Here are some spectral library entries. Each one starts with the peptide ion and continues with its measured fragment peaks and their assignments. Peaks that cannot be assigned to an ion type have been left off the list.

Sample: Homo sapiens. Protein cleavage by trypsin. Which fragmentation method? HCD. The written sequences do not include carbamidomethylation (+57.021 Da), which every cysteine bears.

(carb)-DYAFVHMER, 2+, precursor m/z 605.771
110.0718 8% [imm. H]
120.0811 11% [imm. F]
131.0453 5% [a_1]
136.0759 99% [imm. Y]
158.0927 1% [y_1-NH3]
159.0402 6% [b_1]
175.1192 20% [y_1]
191.1180 1% [int(AF-CO)]
207.1130 5% [int(YA-CO)]
219.1132 4% [int(AF)]
235.1078 7% [int(YA)]
269.1068 1% [int(HM)]
286.6340 13% [y_4 2+]
294.1081 5% [a_2]
304.1618 8% [y_2]
322.1034 60% [b_2]
336.1698 5% [y_5 2+]
375.1298 3% [b_3-H2O]
382.1765 3% [int(YAF)]
384.2031 1% [int(FVH)]
393.1405 73% [b_3]
409.7024 26% [y_6 2+]
435.2022 26% [y_3]
445.2208 24% [y_7 2+]
526.7532 26% [y_8 2+]
540.2091 18% [b_4]
555.2343 5% [y_4-NH3]
572.2615 98% [y_4]
596.7648 3% [precursor-H2O 2+]
597.2567 8% [precursor-NH3 2+]
639.2770 1% [b_5]
654.3041 1% [y_5-NH3]
671.3300 73% [y_5]
776.3367 4% [b_6]
801.3723 3% [y_6-NH3]
818.3986 100% [y_6]
872.4084 1% [y_7-NH3]
889.4358 54% [y_7]
1036.4172 2% [b_8]
1052.4972 4% [y_8]
P(correct): 99%